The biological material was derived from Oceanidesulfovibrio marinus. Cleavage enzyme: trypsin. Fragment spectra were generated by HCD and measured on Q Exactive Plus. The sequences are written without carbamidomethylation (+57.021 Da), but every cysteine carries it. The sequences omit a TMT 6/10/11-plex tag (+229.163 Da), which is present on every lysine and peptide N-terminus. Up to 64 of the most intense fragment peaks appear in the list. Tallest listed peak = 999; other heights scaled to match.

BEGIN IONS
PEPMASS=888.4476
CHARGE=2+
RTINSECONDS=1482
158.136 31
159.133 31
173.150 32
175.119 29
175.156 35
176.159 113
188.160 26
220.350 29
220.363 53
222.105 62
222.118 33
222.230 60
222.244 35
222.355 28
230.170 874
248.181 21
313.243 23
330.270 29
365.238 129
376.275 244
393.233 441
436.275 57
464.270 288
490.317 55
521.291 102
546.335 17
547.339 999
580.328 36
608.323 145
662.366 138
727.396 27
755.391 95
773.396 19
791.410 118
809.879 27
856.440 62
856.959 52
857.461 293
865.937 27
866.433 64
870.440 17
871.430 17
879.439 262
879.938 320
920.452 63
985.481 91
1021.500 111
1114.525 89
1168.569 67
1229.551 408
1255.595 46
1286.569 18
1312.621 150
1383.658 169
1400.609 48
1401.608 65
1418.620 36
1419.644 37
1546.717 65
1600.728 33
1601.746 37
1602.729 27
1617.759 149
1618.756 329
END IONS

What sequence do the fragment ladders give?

A precursor at m/z 888.4476 with charge 2+ means a neutral mass of 1774.881 Da.

With water plus a proton (19.018) as the starting point, the y ladder from the C-terminus reads:
y1 376.275: +357.257 = K(+229.16)
y2 490.317: +114.042 = N
y3 547.339: +57.022 = G
y4 662.366: +115.027 = D
y5 791.410: +129.044 = E
y6 920.452: +129.042 = E
y7 1021.500: +101.048 = T
y8 1168.569: +147.069 = F
y9 1255.595: +87.026 = S
y10 1312.621: +57.026 = G
y11 1383.658: +71.037 = A
Spacing between the final y ion and MH+: 392.23 = Y with the terminal +229.16

b series, read from the N-terminus, starting from a proton (1.007):
b1 393.233: +392.226 = Y with the terminal +229.16
b2 464.270: +71.037 = A
b3 521.291: +57.021 = G
b4 608.323: +87.032 = S
b5 755.391: +147.068 = F
b6 856.440: +101.049 = T
b7 985.481: +129.041 = E
b8 1114.525: +129.044 = E
b9 1229.551: +115.026 = D
b10 1286.569: +57.018 = G
b11 1400.609: +114.040 = N
Step from the final b ion to the whole peptide (MH+ - H2O): 357.27 = K(+229.16)

Match = YAGSFTEEDGNK, mass (calc.) = 1774.878 Da.

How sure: 99%
Peak labels:
intact tag	230.170
a1	365.238
y1	376.275
b1	393.233
a2	436.275
b2	464.270
y2	490.317
b3	521.291
y3	547.339
a4	580.328
b4	608.323
y4	662.366
a5	727.396
b5	755.391
y5-H2O	773.396
y5	791.410
b6	856.440
prec-H2O^2	879.439
prec-NH3^2	879.938
y6	920.452
b7	985.481
y7	1021.500
b8	1114.525
y8	1168.569
b9	1229.551
y9	1255.595
b10	1286.569
y10	1312.621
y11	1383.658
b11	1400.609
b11+i	1401.608